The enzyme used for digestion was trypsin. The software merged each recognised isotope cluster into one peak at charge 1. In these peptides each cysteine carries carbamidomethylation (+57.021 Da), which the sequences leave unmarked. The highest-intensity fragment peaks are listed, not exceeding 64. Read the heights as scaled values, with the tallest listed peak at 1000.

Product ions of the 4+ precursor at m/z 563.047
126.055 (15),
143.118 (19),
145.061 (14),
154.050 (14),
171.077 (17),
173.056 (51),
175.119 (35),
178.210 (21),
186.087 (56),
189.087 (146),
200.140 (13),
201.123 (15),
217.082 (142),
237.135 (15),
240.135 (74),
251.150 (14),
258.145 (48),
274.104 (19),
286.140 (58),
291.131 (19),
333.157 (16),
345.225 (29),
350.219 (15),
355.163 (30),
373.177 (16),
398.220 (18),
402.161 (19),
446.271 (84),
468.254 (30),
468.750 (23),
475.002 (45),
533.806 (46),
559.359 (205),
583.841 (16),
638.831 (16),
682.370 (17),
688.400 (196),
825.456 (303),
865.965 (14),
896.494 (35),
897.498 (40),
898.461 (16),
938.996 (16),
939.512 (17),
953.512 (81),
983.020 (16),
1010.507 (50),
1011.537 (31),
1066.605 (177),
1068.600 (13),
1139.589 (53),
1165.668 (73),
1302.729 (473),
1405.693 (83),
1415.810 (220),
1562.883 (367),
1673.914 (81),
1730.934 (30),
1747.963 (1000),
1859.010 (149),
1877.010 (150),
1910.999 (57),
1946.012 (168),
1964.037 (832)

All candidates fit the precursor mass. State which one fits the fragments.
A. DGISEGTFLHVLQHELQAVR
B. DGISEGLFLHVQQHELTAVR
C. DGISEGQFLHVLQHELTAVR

DGISEGQFLHVLQHELTAVR (C).

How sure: secure
Ions assigned: 145.061 -> a2 | 173.056 -> b2 | 175.119 -> y1 | 186.087 -> internal GQ | 189.087 -> internal SE-28 | 201.123 -> internal IS | 217.082 -> internal SE | 237.135 -> internal HV | 251.150 -> internal LH | 258.145 -> a3 | 274.104 -> internal SEG | 286.140 -> b3 | 333.157 -> internal GQF | 345.225 -> y3 | 350.219 -> internal LHV | 355.163 -> b4-18 | 373.177 -> b4 | 398.220 -> internal FLH | 402.161 -> internal SEGQ | 446.271 -> y4 | 468.254 -> y8-18(2+) | 468.750 -> y8-17(2+) | 533.806 -> y9(2+) | 559.359 -> y5 | 688.400 -> y6 | 825.456 -> y7 | 865.965 -> y15-17(2+) | 938.996 -> y16(2+) | 953.512 -> y8 | 1066.605 -> y9 | 1165.668 -> y10 | 1302.729 -> y11 | 1415.810 -> y12 | 1562.883 -> y13 | 1673.914 -> y14-17 | 1730.934 -> y15-17 | 1747.963 -> y15 | 1859.010 -> y16-18 | 1877.010 -> y16 | 1946.012 -> y17-18 | 1964.037 -> y17